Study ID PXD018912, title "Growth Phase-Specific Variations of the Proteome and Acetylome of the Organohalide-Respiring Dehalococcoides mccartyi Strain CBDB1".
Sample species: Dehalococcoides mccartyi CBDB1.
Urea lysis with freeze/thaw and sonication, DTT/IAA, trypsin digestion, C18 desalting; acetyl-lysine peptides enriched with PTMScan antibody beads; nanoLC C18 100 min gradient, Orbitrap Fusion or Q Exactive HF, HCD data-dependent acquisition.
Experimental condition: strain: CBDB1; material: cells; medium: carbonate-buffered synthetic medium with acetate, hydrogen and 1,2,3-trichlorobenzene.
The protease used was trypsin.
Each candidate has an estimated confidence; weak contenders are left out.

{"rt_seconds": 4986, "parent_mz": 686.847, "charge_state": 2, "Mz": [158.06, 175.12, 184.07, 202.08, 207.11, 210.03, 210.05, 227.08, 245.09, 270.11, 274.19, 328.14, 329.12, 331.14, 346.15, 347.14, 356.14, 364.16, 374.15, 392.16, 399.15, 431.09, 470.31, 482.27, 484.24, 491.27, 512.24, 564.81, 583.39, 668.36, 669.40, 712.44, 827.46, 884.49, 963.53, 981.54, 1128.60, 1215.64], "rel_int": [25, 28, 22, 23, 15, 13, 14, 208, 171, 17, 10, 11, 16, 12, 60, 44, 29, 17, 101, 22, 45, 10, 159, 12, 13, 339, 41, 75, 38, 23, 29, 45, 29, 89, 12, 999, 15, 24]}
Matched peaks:
m/z 175.12: y1 +R
m/z 274.19: y2 +V
m/z 470.31: y4 +PV
m/z 583.39: y5 +I
m/z 712.44: y6 +E
m/z 827.46: y7 +D
m/z 884.49: y8 +G
m/z 981.54: y9 +P
m/z 491.27: y9++
m/z 1128.60: y10 +F
m/z 564.81: y10++
m/z 1215.64: y11 +S
m/z 158.06: b1 +(+43.01)-N
m/z 245.09: b2 +S
m/z 392.16: b3 +F
m/z 963.53: y9-H2O
m/z 482.27: y9-H2O++
m/z 227.08: b2-H2O
m/z 374.15: b3-H2O
m/z 364.16: a3
m/z 270.11: int. PGD
m/z 399.15: int. PGDE
m/z 512.24: int. PGDEI
Best match: (+43.01)-NSFPGDEIPVVR
How sure: 85%
Modified residues: carbamylation on the N-terminus; Elemental formula: C60H93N17O20; Monoisotopic mass: 1371.6783 Da; Intensity explained: 88%; Cleavages seen: 10 of 11; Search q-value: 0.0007; Residues whose order the peaks leave open: P9-V10